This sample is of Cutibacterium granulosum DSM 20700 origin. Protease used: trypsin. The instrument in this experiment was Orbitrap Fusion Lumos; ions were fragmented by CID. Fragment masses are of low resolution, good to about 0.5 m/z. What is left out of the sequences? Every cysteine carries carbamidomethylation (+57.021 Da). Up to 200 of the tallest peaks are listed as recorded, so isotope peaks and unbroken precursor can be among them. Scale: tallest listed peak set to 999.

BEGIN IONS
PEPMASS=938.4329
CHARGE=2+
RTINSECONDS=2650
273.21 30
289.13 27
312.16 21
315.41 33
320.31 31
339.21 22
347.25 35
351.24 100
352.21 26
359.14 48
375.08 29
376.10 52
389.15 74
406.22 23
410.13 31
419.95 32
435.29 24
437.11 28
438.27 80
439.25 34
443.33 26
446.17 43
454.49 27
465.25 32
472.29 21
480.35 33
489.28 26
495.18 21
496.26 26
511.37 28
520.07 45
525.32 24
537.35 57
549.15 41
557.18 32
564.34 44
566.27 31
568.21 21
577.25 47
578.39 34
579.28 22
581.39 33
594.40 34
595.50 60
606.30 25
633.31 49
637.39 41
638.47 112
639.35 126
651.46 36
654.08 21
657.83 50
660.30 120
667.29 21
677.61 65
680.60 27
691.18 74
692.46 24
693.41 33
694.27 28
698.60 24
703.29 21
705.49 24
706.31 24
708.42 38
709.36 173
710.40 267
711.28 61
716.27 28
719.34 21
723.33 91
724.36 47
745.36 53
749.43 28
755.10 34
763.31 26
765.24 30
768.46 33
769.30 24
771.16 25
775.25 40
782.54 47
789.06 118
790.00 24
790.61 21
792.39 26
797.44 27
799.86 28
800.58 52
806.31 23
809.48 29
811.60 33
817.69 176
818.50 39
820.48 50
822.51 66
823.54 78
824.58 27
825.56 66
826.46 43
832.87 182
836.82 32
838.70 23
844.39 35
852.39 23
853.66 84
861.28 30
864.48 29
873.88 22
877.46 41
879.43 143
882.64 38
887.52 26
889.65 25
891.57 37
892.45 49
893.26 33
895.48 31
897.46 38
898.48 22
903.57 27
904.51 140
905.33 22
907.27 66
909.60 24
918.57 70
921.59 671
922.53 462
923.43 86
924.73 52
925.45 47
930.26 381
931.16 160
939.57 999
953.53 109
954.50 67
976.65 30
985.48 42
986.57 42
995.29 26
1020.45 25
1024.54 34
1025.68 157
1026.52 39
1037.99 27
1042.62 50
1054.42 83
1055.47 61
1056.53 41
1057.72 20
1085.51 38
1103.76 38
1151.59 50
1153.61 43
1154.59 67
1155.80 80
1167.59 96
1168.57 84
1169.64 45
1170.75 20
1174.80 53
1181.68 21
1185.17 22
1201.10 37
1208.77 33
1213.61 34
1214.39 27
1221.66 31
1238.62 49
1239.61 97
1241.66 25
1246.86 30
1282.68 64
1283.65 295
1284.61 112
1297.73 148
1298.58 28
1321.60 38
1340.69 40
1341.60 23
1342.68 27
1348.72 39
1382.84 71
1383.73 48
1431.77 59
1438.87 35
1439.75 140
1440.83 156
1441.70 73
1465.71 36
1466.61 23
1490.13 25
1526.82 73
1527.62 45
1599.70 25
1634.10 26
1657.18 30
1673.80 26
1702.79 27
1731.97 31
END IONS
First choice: NEGHGVEEAMIATGEFGK (prob. 99%)
Monoisotopic mass: 1874.8469 Da; Species: Cutibacterium granulosum
Marked peaks:
ion	m/z
a3	273.21
y3	351.24
y3 isotope	352.21
b4	438.27
y4	480.35
b5	495.18
y5	537.35
a6	566.27
b6-NH3	577.25
b6	594.40
y6	638.47
y7	709.36
b7	723.33
b7 isotope	724.36
y8	822.51
b8	852.39
b9	923.43
y9	953.53
y9 isotope	954.50
y10	1024.54
b10	1054.42
b10 isotope	1055.47
y11	1153.61
b11	1167.59
b11 isotope	1168.57
b12	1238.62
y12	1282.68
b13-H2O	1321.60